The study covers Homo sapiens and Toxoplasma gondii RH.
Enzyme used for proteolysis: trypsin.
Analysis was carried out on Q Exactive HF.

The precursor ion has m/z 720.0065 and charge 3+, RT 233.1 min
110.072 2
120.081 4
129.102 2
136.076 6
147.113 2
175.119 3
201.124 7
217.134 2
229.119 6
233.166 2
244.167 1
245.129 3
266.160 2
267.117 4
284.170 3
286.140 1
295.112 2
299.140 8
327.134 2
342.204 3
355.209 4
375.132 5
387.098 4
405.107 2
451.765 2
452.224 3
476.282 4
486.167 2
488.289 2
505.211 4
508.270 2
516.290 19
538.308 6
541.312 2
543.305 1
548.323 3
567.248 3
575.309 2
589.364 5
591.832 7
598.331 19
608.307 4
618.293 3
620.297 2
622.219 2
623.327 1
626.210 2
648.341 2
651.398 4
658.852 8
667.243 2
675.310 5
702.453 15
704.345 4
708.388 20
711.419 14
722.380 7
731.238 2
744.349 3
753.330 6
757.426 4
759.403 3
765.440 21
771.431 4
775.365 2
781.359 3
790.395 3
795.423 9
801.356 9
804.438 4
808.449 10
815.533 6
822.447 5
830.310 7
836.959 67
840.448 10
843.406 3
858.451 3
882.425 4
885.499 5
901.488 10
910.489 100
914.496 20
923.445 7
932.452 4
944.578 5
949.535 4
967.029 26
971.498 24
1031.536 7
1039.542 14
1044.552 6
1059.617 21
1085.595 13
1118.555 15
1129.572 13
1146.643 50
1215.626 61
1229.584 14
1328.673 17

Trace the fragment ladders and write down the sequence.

Neutral precursor mass: 2156.998 Da, from m/z 720.0065 at charge 3+.

y ladder, starting at 19.018 for water plus a proton, read from the C-terminus:
y1 147.113: +128.095 = K
y2 284.170: +137.057 = H
y3 355.209: +71.039 = A
y5 541.312: +186.103 = perhaps S + V (order unknown)
y6 598.331: +57.019 = G
y7 711.419: +113.088 = L/I
y8 840.448: +129.029 = E
y9 971.498: +131.050 = M
y10 1118.555: +147.057 = F
y11 1215.626: +97.071 = P
The whole peptide (MH+) lies 942.38 above the last y ion, matching unidentified residues

The b-ion series, read from the N-terminus, with a start of 1.007 (one proton):
b2 327.134: +326.127 = a gap consistent with Y + Y
b 731.238: +404.104 = unidentified residues
b 830.310: +99.072 = V

The complement of y 1215.626 lies 113.08 from b 830.310: L/I

Result: [gap 326.127][gap 404.104]VLPFMELG[gap 186.103]AHK, incomplete where a mass is shown. Leu and Ile weigh the same, so both are written L.

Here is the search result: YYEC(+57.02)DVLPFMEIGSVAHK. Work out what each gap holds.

Gap 326.127 -> YY (326.127)
Gap 404.104 -> EC(+57.02)D (404.100)
Gap 186.103 -> SV (186.100)
The whole peptide comes to 2156.991 Da, against 2156.998 measured.

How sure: 0.99
Fragment ions: 110.072 Imm-H, 120.081 Imm-F, 129.102 y1-H2O, 136.076 Imm-Y, 147.113 y1, 266.160 y2-H2O, 284.170 y2, 299.140 a2, 327.134 b2, 355.209 y3, 375.132 int(C(+57.02)DV), 387.098 int(EC(+57.02)D-H2O), 405.107 int(EC(+57.02)D), 505.211 int(PFME), 541.312 y5, 598.331 y6, 608.307 y11++, 618.293 int(PFMEI), 711.419 y7, 731.238 b5, 822.447 y8-H2O, 830.310 b6, 840.448 y8, 843.406 y15-NH3++, 971.498 y9, 1118.555 y10, 1215.626 y11